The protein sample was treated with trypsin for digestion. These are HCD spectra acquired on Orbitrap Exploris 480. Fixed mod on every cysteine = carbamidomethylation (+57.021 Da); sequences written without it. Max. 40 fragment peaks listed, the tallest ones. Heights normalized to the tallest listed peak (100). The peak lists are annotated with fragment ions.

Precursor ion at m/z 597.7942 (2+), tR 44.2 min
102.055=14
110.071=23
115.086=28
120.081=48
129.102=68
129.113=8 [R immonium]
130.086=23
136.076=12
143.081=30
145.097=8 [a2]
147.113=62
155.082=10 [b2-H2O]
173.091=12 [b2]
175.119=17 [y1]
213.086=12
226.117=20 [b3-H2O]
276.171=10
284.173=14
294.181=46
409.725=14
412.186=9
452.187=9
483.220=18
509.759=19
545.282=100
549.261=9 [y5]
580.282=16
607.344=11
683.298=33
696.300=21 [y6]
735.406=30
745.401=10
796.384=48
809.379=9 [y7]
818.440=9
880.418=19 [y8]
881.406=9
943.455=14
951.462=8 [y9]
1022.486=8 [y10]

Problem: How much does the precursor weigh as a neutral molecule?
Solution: Result 1193.574 Da; calc: (m/z − 1.00728) × 2.

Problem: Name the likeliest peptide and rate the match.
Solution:
  ATAAAIM[Oxidation]TGTDR, probability 99%

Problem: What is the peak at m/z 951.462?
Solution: mz=951.462; ion=y9; description=the last 9 residues (AAIMTGTDR), charge 1+

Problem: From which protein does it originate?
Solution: Microcystinase C (RL4573, Q1MAI2, Rhizobium johnstonii), residues 231 to 242; it is shared, with other genes numbering 11.

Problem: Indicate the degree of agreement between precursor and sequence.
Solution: Calc. m/z 597.7928, error +2.4 ppm.